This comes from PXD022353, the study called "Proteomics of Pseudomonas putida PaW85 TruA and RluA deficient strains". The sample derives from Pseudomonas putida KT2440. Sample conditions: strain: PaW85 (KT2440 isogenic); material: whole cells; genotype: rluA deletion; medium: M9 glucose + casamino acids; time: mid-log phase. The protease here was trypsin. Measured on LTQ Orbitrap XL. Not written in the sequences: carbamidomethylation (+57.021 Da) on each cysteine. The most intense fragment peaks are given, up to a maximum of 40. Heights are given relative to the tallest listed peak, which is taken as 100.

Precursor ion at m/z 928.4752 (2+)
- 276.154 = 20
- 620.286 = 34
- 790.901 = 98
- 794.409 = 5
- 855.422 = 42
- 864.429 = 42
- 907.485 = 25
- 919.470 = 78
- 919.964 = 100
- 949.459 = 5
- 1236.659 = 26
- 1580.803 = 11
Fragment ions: 276.15: y2 | 620.29: y6 | 949.46: y10 | 794.41: b8 | 907.49: b9 | 1236.66: b13 | 1580.80: b17 | 790.90: b17^2 | 855.42: b18^2 | 919.47: p-H2O^2 | 919.96: p-NH3^2
Possible sequences: {"RMGHAGAIISGGKGTADEK": "90%"}
Chemical formula: C76H130N26O26S; Calculated monoisotopic mass: 1854.9370 Da; Error: -0.6 ppm; Share of listed intensity explained: 91%; Bond coverage: 5 of 18; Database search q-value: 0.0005; Measured neutral mass: 1854.936 Da